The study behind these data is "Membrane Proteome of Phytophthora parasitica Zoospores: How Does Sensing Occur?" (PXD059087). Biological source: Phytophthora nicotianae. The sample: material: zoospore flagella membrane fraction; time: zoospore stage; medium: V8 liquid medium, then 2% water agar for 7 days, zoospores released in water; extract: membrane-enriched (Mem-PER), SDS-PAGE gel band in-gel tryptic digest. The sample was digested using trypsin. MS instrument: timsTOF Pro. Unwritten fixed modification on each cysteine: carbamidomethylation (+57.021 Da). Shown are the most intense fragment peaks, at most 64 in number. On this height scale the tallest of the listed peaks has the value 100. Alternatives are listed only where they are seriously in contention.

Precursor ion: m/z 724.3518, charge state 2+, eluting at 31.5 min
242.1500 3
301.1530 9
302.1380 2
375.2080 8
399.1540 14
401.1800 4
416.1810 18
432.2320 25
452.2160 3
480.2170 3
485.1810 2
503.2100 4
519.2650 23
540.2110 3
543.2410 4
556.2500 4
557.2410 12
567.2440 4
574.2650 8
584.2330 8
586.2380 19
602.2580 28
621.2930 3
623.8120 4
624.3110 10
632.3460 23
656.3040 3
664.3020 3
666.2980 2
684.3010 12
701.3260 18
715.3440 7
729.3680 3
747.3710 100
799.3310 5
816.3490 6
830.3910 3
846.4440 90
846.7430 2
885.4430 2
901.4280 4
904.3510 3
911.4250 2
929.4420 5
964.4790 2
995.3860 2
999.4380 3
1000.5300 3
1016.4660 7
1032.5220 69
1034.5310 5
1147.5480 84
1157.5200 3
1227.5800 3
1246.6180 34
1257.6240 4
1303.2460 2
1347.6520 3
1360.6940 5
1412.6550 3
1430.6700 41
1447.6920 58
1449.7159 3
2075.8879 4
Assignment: SNVDWVDLSGPMK (0.99)
Modified residues: none | Molecular formula: C63H98N16O21S | Calculated monoisotopic mass: 1446.6813 Da | Error: +5.3 ppm | Share of listed intensity explained: 78% | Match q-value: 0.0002 | Observed mass: 1446.689 Da | Peptide ends: one end was not made by the enzyme
Ion assignments:
* 375.2080 = y3
* 432.2320 = y4
* 519.2650 = y5
* 632.3460 = y6
* 747.3710 = y7
* 846.4440 = y8
* 1032.5220 = y9
* 1147.5480 = y10
* 1246.6180 = y11
* 623.8120 = y11++
* 301.1530 = b3
* 416.1810 = b4
* 602.2580 = b5
* 701.3260 = b6
* 816.3490 = b7
* 929.4420 = b8
* 1016.4660 = b9
* 729.3680 = y7-H2O
* 399.1540 = b4-NH3
* 684.3010 = b6-NH3
* 799.3310 = b7-NH3
* 911.4250 = b8-H2O
* 999.4380 = b9-NH3
* 574.2650 = a5
* 715.3440 = prec-H2O++
* 1447.6920 = prec
* 401.1800 = internal-VDW